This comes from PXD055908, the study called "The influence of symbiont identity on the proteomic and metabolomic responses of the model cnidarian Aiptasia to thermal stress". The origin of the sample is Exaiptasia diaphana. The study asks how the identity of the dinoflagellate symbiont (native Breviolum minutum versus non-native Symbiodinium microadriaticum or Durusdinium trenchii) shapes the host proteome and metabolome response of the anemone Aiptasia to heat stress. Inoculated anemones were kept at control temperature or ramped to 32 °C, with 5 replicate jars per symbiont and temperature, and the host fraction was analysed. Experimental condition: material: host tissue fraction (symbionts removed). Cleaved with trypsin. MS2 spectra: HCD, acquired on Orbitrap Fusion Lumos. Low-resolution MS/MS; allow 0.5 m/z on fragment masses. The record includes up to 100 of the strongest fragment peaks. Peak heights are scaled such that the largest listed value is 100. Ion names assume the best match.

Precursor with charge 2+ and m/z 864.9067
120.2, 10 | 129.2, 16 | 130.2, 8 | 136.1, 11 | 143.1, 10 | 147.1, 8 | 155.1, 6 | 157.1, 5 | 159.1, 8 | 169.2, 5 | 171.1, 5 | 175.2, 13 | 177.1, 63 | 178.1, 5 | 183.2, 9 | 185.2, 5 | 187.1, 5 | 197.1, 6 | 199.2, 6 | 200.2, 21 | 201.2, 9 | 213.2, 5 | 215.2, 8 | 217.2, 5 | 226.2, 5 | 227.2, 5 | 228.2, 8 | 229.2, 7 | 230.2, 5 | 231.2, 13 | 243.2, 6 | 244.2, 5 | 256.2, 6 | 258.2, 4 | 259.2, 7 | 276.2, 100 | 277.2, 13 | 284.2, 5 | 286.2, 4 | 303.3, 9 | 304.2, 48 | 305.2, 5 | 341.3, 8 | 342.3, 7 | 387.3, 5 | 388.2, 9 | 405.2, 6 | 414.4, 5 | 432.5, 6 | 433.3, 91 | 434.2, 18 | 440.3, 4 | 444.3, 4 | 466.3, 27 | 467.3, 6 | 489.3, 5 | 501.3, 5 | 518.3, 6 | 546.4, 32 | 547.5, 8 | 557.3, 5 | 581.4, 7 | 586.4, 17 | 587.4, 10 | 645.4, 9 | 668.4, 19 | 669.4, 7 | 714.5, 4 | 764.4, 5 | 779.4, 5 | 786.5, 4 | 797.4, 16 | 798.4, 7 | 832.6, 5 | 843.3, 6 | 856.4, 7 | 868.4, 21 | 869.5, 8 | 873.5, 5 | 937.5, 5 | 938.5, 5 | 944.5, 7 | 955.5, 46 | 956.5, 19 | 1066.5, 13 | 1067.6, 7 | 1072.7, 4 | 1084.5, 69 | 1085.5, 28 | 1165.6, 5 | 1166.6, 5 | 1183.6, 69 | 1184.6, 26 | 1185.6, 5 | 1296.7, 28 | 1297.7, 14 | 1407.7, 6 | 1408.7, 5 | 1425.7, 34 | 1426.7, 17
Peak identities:
  276.2 a2
  433.3 b3
  1183.6 y10
  1084.5 y9
  177.1 a1
  304.2 b2
  955.5 y8
  1425.7 y12
  546.4 b4
  1296.7 y11
  1085.5 y9 M+1
  466.3 y3
  1184.6 y10 M+1
  868.4 y7
  956.5 y8 M+1
  668.4 y5
  434.2 b3 M+1
  797.4 y6
  1297.7 y11 M+1
  175.2 y1
  1066.5 y9-H2O
  136.1 immonium Y
  120.2 immonium F
  303.3 y2
  645.4 b5
  869.5 y7 M+1
  547.5 b4 M+1
  581.4 y4
  798.4 y6 M+1
  669.4 y5 M+1
  1407.7 y12-H2O
  405.2 a3
  467.3 y3 M+1
  518.3 a4
  1166.6 y10-NH3
  937.5 y8-H2O
  1165.6 y10-H2O
  157.1 y1-H2O
  779.4 y6-H2O
Possible peptides:
  [Carbamidomethyl]-FVEIVESAESDYQR: 0.60
  another sequence or form: 0.40